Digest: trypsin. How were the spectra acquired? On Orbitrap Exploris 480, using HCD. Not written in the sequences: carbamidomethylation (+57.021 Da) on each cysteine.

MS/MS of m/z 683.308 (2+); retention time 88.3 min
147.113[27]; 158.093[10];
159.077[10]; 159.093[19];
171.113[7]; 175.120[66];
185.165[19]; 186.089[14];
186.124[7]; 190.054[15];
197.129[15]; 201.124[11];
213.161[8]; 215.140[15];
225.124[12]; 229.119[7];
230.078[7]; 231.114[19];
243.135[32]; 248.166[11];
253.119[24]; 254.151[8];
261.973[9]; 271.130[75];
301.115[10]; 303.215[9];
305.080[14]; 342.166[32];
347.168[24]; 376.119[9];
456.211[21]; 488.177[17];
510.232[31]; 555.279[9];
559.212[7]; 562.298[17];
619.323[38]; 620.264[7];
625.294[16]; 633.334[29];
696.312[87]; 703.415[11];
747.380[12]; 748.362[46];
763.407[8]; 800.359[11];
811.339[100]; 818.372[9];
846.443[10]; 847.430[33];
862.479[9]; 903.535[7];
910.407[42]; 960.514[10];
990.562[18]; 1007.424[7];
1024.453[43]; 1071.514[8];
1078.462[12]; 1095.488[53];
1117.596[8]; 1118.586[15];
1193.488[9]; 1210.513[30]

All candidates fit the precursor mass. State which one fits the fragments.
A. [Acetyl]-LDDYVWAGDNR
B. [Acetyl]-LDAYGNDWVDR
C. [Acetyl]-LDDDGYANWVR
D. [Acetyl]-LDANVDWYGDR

Which one? D, [Acetyl]-LDANVDWYGDR. b and y ions that find a matching peak: 4 for A, 6 for B, 4 for C and 13 for D.

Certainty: high
Fragment matches:
ion	m/z
y1-NH3	158.09
W immonium	159.09
y1	175.12
int AN	186.09
a2	243.14
b2-H2O	253.12
b2	271.13
int DAN	301.12
b3	342.17
y3	347.17
b4	456.21
y4	510.23
b5	555.28
y5	696.31
y6	811.34
y7	910.41
y8-NH3	1007.42
y8	1024.45
y9-NH3	1078.46
y9	1095.49
y10-NH3	1193.49
y10	1210.51